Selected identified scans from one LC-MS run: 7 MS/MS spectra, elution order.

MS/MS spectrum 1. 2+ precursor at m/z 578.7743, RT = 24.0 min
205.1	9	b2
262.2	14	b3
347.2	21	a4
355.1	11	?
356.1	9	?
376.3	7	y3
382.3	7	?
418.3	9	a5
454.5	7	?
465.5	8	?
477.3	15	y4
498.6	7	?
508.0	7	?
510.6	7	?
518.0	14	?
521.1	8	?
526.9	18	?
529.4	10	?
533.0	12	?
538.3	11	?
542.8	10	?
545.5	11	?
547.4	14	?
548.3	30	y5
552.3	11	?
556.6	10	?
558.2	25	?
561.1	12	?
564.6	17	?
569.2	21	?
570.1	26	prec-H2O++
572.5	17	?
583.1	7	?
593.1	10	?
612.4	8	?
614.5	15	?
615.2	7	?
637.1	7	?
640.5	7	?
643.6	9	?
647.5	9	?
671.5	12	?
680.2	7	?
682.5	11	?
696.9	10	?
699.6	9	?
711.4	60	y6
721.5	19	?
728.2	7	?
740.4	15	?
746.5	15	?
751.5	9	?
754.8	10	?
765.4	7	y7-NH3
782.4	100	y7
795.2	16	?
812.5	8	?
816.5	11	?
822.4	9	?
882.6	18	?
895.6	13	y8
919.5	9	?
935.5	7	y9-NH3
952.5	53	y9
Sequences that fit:
- GM(ox)GIAYATSNR, probability 99%

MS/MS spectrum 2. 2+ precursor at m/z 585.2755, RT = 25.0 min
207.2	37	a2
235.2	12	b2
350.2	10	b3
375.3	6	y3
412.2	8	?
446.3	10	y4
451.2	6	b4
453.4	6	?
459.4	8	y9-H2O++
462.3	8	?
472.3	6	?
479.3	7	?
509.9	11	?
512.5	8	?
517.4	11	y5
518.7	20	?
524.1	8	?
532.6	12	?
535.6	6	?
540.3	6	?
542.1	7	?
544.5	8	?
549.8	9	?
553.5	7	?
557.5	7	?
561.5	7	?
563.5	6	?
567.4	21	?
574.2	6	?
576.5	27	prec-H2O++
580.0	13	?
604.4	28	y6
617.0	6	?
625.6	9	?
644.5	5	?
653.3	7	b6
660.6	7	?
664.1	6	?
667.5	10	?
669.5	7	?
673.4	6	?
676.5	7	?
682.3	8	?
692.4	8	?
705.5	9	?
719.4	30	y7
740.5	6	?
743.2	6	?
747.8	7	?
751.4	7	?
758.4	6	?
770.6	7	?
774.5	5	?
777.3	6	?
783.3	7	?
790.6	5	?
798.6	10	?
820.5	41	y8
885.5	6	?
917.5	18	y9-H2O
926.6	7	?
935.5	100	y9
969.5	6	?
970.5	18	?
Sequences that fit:
- SFDTDSAATVR, probability 99%

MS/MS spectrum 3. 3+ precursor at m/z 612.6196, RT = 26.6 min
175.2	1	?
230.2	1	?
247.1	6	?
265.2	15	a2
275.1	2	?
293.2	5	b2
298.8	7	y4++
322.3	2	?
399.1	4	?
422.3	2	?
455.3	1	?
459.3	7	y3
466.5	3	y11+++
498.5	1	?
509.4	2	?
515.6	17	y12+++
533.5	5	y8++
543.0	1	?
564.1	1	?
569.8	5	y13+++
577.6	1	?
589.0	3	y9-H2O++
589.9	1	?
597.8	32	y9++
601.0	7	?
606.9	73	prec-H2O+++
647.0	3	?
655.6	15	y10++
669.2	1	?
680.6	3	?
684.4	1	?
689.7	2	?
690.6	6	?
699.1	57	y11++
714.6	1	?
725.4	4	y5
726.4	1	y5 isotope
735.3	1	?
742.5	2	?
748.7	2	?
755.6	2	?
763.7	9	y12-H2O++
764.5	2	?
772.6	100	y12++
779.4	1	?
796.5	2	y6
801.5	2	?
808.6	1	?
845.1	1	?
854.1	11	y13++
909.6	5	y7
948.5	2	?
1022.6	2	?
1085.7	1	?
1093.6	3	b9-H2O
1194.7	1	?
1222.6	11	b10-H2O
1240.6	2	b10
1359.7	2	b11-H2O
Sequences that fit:
- EYFSDERLAEHHFR, probability 99%

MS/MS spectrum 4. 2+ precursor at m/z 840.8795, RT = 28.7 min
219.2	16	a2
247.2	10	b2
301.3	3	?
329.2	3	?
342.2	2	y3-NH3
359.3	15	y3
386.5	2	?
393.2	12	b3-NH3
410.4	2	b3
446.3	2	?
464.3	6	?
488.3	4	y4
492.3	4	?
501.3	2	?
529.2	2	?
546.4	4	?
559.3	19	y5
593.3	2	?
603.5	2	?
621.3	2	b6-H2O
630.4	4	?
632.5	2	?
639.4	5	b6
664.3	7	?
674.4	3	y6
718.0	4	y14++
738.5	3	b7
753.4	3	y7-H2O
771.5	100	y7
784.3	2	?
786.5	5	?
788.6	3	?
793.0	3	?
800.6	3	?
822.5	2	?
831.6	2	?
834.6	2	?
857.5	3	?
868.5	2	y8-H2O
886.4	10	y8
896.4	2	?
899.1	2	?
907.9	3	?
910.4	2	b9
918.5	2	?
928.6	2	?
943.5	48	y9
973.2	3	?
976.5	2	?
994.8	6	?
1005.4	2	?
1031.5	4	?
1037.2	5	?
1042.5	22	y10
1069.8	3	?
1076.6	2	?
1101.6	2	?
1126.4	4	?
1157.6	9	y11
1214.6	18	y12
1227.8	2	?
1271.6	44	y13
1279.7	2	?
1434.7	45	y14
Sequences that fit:
- FVYGGDVGDPDAEPSR, probability 99%

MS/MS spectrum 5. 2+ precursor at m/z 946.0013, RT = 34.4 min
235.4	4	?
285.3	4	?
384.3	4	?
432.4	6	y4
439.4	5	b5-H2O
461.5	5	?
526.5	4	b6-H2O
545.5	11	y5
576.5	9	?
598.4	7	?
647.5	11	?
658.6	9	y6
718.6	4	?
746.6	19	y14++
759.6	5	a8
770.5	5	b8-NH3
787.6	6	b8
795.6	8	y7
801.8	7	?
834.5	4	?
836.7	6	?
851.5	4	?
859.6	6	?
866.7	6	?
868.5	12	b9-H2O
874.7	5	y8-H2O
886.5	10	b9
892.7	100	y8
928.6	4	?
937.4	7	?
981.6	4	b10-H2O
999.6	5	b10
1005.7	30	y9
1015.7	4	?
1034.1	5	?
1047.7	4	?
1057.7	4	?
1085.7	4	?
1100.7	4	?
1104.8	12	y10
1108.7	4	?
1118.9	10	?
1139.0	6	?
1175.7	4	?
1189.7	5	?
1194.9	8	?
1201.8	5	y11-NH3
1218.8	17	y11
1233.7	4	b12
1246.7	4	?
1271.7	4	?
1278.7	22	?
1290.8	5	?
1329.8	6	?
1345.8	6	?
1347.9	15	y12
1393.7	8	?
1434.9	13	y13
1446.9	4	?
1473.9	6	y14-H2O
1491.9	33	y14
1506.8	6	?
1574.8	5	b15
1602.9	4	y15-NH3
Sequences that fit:
- EAAQGSENVIPHIIDAVK, probability 99%

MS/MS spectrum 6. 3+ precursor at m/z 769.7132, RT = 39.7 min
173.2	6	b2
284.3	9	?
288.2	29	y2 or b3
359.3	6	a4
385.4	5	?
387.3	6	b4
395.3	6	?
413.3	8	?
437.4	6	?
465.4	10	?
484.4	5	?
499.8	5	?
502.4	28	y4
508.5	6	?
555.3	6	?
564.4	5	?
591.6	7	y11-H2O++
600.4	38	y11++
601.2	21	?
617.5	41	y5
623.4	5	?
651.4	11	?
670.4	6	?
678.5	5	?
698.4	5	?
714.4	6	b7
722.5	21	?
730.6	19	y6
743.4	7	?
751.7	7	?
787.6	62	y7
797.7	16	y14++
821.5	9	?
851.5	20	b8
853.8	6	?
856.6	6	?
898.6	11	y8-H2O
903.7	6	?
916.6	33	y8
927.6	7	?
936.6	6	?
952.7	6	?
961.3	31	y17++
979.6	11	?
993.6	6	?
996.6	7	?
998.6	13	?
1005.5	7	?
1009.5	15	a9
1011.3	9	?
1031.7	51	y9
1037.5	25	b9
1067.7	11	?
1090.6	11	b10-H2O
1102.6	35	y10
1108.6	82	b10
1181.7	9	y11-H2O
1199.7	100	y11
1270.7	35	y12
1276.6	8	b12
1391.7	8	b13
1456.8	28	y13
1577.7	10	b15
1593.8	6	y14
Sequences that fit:
- DGDVDVIHWAPADEGLDTLLR, probability 99%

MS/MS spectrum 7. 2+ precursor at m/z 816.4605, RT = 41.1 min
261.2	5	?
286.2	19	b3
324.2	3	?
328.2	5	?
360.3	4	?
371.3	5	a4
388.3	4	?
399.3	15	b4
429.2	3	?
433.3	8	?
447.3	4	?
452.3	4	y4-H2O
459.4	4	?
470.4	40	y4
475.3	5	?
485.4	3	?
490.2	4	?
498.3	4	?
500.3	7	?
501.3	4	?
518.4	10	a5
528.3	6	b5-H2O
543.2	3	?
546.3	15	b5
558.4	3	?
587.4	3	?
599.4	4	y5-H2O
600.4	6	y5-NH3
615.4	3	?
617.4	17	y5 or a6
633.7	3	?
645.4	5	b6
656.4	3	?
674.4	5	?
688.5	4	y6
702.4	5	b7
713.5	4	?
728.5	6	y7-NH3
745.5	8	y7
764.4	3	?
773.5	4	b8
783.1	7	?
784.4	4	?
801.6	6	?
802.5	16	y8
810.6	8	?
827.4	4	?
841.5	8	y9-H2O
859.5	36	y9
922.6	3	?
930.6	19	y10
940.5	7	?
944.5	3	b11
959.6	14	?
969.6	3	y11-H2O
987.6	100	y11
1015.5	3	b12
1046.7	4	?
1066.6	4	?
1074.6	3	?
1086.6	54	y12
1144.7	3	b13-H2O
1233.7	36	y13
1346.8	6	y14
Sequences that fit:
- ADVLFVGAGGGAFPLLK, probability 99%

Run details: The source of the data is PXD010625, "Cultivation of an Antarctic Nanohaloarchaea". The sample: run type: fraction series; organism: Candidatus Nanohaloarchaeum antarcticus with Halorubrum lacusprofundi (enrichment co-culture); material: cells (whole cell protein extract); extract: SDS-PAGE gel slice, in-gel trypsin digest; fraction: gel slice 52-95 kDa. The digestion used trypsin. Tandem mass spectra were obtained on Orbitrap Fusion Lumos. Fragment tolerance: 0.5 m/z.